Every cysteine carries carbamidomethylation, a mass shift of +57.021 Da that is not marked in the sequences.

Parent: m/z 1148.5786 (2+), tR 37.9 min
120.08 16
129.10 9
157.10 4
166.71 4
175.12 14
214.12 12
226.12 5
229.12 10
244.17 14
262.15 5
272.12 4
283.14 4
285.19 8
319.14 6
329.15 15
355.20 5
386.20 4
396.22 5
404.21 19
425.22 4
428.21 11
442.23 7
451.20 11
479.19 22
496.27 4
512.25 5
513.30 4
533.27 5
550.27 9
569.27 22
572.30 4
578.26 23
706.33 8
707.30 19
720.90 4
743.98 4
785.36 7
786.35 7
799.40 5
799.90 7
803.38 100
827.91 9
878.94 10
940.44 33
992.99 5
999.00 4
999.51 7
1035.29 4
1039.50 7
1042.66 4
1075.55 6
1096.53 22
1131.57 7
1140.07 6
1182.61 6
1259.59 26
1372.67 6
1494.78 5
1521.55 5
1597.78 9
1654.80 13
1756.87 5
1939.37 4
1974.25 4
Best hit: VGGVDLTGPQLYGVHPHGSYSR - 99%
Modified residues: none | Chemical formula: C102H154N30O31 | Calculated monoisotopic mass: 2295.1396 Da | Explained intensity: 60% | Source protein: Proteasome subunit beta type-10 (PSMB10, P40306) | Location: 139-160 | Neutral mass: 2295.143 Da | Stretches of unproven order: V1-G2, V4-D5, L6-T7, P9-Q10
Labelled peaks:
120.08 16 unknown
129.10 9 a2
157.10 4 b2
166.71 4 unknown
175.12 14 y1
214.12 12 b3
226.12 5 internal PQ
229.12 10 internal DL
244.17 14 unknown
262.15 5 y2
272.12 4 internal GVD
283.14 4 internal GPQ
285.19 8 unknown
319.14 6 unknown
329.15 15 internal GGVD
355.20 5 unknown
386.20 4 unknown
396.22 5 internal GPQL
404.21 19 unknown
425.22 4 y3
428.21 11 b5
442.23 7 unknown
451.20 11 unknown
479.19 22 unknown
496.27 4 unknown
512.25 5 y4
513.30 4 unknown
533.27 5 unknown
550.27 9 unknown
569.27 22 y5
572.30 4 unknown
578.26 23 unknown
706.33 8 y6
707.30 19 unknown
720.90 4 unknown
743.98 4 unknown
785.36 7 y7-H2O
786.35 7 y7-NH3
799.40 5 y14++
799.90 7 y14++ isotope
803.38 100 y7
827.91 9 y15++
878.94 10 unknown
940.44 33 y8
992.99 5 unknown
999.00 4 unknown
999.51 7 unknown
1035.29 4 unknown
1039.50 7 y9
1042.66 4 unknown
1075.55 6 unknown
1096.53 22 y10
1131.57 7 unknown
1140.07 6 prec-NH3++
1182.61 6 b12-H2O
1259.59 26 y11
1372.67 6 y12
1494.78 5 unknown
1521.55 5 unknown
1597.78 9 y14
1654.80 13 y15
1756.87 5 unknown
1939.37 4 unknown
1974.25 4 unknown

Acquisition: The sample comes from Homo sapiens. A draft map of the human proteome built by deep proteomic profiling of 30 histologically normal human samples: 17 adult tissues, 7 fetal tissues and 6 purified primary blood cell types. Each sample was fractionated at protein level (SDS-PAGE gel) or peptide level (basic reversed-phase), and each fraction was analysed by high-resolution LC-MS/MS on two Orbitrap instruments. Sample conditions: clinical group: histologically normal; time: adult; material: lung; extract: basic reversed-phase peptide fractionation; method: basic reversed-phase fractionation, LTQ Orbitrap Velos; fraction: 14. Precursor fragmentation: HCD.